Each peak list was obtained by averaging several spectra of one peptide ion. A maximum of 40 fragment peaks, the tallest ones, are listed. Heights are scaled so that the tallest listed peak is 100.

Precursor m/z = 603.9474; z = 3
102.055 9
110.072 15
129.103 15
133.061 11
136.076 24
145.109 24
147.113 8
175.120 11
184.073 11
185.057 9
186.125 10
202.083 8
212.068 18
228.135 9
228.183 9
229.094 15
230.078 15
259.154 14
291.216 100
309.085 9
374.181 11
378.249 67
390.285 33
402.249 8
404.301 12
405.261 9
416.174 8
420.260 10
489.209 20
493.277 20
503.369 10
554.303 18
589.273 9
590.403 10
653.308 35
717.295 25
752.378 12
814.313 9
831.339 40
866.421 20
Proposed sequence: [iTRAQ4plex]-NDDNNNINVC[Carbamidomethyl]DSK[iTRAQ4plex] (near certain, 99%)
Modifications: an iTRAQ 4-plex tag on the N-terminus, carbamidomethylation on C10 and an iTRAQ 4-plex tag on K13
Calculated monoisotopic mass: 1808.8203 Da
Share of listed intensity explained: 61%
Bond coverage: 11 of 12
From protein: Uncharacterized protein PF3D7_1223600 (PF3D7_1223600, Q8I5I1)
Location: 1166-1178
Taxon: Plasmodium falciparum
Fragment matches: 291.216 is y1 | 378.249 is y2 | 493.277 is y3 | 653.308 is y4 | 752.378 is y5 | 866.421 is y6 | 259.154 is b1 | 374.181 is b2 | 489.209 is b3 | 717.295 is b5 | 831.339 is b6 | 814.313 is b6-NH3 | 202.083 is internal DN-CO | 228.135 is internal NI | 229.094 is internal NN | 230.078 is internal DN | 145.109 is whole tag

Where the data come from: The sample derives from Plasmodium falciparum. The fragmentation method was HCD.